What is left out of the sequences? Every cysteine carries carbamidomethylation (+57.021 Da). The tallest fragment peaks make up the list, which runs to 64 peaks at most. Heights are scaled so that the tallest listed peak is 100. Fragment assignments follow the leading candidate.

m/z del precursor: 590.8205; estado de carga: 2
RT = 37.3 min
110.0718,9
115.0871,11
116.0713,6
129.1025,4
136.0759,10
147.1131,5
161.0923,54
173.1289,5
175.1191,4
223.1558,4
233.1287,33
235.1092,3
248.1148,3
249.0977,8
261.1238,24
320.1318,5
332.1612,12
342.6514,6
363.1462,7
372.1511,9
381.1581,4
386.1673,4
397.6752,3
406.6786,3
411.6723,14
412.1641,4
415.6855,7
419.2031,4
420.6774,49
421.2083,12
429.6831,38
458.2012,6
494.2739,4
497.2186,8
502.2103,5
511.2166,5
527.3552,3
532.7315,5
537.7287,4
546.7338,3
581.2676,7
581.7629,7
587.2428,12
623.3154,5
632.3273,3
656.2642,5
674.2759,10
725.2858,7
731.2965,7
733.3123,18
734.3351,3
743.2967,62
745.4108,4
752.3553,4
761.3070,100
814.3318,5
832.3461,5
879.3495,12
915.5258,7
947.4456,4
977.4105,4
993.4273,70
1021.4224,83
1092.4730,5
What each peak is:
147.1131 → y1 +K
632.3273 → y5
745.4108 → y6 +I
915.5258 → y8 +AV
129.1025 → y1-18
502.2103 → y4-17
248.1148 → b2-18
249.0977 → b2-17
320.1318 → b3-17
419.2031 → b4-17
110.0718 → immonium H
Interpretation: QHAVILDQEK (confidence 0.55)

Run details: Protease for the digest: trypsin. Peptide fragmentation: HCD.